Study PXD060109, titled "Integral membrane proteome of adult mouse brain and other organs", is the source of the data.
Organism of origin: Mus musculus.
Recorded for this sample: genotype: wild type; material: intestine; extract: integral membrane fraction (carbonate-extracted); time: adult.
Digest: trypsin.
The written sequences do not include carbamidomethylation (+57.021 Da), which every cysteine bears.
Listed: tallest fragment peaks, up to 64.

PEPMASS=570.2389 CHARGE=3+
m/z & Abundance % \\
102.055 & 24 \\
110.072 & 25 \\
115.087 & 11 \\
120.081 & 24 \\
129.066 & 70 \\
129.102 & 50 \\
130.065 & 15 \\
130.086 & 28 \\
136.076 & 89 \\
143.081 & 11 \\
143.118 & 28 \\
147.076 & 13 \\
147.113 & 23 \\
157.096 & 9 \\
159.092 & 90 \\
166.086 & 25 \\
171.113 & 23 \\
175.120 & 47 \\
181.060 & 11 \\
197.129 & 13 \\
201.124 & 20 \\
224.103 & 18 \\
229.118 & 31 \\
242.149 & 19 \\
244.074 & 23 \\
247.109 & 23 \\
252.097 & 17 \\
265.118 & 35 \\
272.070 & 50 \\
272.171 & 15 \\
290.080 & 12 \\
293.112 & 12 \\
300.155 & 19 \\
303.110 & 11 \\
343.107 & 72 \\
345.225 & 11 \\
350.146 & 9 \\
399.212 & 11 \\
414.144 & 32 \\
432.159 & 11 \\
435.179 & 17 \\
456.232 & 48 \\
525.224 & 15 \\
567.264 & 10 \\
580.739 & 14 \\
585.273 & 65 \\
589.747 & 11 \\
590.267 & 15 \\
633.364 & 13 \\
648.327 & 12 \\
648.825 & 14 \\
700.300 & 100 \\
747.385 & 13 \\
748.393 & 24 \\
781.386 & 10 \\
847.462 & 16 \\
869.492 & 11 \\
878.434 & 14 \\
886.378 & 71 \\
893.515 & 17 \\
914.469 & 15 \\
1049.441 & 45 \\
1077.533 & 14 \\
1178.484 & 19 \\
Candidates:
- ECAAVEYWDEGSHR (0.99)
Cleavages seen: 10 of 13
Assigned peaks:
- y6, 700.300
- W immonium, 159.092
- Y immonium, 136.076
- b3-H2O, 343.107
- y7, 886.378
- y5, 585.273
- b2-H2O, 272.070
- y4, 456.232
- y1, 175.120
- y8, 1049.441
- internal EY-CO, 265.118
- b4-H2O, 414.144
- internal VE, 229.118
- internal AV-CO, 143.118
- H immonium, 110.072
- a1, 102.055
- internal AV, 171.113
- internal VE-CO, 201.124
- y9, 1178.484
- internal AVE, 300.155
- internal AAV, 242.149
- y7-NH3²⁺, 435.179
- y8²⁺, 525.224
- y9-H2O²⁺, 580.739
- b2, 290.080
- internal EY, 293.112
- internal CAA, 303.110
- y9²⁺, 589.747
- y3, 399.212
- internal AA-CO, 115.087
- internal AA, 143.081
- b4, 432.159
- y5-H2O, 567.264